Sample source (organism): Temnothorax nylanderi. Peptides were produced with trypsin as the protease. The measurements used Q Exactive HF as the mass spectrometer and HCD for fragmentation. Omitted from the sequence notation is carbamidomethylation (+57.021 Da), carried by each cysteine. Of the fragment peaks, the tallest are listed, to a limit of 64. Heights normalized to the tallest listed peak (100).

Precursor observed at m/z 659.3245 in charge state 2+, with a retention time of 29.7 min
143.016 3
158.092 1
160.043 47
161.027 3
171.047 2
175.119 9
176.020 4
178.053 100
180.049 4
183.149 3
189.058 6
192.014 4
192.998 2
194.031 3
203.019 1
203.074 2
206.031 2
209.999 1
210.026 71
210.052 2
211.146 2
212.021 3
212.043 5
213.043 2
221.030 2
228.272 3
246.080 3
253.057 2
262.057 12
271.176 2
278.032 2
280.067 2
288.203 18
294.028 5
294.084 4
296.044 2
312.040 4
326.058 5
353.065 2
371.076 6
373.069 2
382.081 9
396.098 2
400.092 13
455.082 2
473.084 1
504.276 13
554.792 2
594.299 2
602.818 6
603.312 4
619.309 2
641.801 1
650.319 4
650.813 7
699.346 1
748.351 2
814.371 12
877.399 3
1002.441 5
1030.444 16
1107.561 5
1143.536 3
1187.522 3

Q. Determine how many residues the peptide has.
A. 11 amino acid residues.

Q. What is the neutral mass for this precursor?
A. Evaluating 2 × (m/z − 1.00728) gives 1316.634 Da.

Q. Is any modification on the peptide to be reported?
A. No, none.

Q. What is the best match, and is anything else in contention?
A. LGNREEDSEIR (high)

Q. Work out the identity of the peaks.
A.
m/z 158.092: y1-NH3
m/z 175.119: y1
m/z 271.176: y2-NH3
m/z 288.203: y2
m/z 504.276: y4
m/z 619.309: y5
m/z 650.319: parent-H2O²⁺
m/z 650.813: parent-NH3²⁺
m/z 699.346: b6
m/z 748.351: y6
m/z 814.371: b7
m/z 877.399: y7
m/z 1030.444: b9
m/z 1143.536: b10
m/z 1187.522: y10-NH3

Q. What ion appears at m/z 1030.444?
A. Ion b9 is the peak at m/z 1030.444: the first 9 residues (LGNREEDSE), charge 1+.

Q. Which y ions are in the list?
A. y1, y2, y4, y5, y6 and y7.

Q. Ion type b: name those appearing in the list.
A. b6, b7, b9 and b10.

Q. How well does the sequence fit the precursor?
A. With a calculated m/z of 659.3233, the error comes to +1.8 ppm.